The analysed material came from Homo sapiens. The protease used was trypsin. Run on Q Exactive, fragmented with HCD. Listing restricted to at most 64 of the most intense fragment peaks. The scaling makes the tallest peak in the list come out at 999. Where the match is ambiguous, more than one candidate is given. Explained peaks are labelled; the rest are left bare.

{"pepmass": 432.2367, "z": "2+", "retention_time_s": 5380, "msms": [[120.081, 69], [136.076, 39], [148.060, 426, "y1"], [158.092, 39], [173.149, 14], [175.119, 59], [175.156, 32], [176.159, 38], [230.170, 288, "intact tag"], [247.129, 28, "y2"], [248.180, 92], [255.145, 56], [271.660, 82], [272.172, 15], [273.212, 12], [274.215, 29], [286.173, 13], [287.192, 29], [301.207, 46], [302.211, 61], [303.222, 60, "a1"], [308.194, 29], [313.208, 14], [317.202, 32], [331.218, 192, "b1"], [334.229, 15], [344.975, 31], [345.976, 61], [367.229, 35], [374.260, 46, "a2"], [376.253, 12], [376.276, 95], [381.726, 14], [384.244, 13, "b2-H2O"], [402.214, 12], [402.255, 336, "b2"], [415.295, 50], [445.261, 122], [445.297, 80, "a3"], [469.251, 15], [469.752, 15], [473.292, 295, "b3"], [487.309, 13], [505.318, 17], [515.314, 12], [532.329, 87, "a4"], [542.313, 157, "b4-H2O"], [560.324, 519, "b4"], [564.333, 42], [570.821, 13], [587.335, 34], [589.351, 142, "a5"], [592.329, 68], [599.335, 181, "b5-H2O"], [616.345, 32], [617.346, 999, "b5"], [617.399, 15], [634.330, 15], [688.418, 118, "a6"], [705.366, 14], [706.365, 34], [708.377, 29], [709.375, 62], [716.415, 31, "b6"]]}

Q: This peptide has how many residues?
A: 7 residues long.

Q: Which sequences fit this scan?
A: (tmt)-TAASGVE [very strong, 98%]